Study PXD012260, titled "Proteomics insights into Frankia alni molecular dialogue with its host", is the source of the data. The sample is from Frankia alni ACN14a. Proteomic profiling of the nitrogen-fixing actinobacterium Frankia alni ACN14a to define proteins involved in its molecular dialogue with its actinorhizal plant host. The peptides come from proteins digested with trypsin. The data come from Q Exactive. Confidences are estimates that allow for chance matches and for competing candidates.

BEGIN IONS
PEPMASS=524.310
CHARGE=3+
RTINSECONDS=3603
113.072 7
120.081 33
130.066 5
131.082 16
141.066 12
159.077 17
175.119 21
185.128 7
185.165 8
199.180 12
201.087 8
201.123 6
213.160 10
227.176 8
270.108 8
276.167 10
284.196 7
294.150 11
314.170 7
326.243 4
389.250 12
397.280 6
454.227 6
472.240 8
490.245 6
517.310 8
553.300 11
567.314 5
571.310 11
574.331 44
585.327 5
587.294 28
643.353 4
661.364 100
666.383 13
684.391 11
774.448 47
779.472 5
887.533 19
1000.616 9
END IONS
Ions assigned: {"131.082": "a_2", "141.066": "b_2-H2O", "159.077": "b_2", "175.119": "y_1", "185.128": "internal-AL", "185.165": "internal-LV-CO", "199.180": "internal-LL-CO", "201.087": "internal-EA", "201.123": "internal-LS", "213.160": "internal-LV", "227.176": "internal-LL", "270.108": "b_3-H2O", "276.167": "y_2", "284.196": "internal-ALV", "314.170": "internal-EAL", "326.243": "internal-LVL", "389.250": "y_3", "397.280": "internal-ALVL", "454.227": "b_5-H2O", "472.240": "b_5", "517.310": "y_4", "553.300": "b_6-H2O", "571.310": "b_6", "574.331": "y_5", "643.353": "y_6-H2O", "661.364": "y_6", "666.383": "b_7-H2O", "684.391": "b_7", "774.448": "y_7", "779.472": "b_8-H2O", "887.533": "y_8", "1000.616": "y_9"}
Suggested sequence: GTEALVLLLSGQLTR (prob. 99%)
Elemental formula: C69H123N19O22; Calculated mass: 1569.9090 Da; Explained intensity: 82%; Cleavages seen: 11 of 14; Protein: Adenylate cyclase (FRAAL6555, Q0RBK6); Precursor neutral mass: 1569.908 Da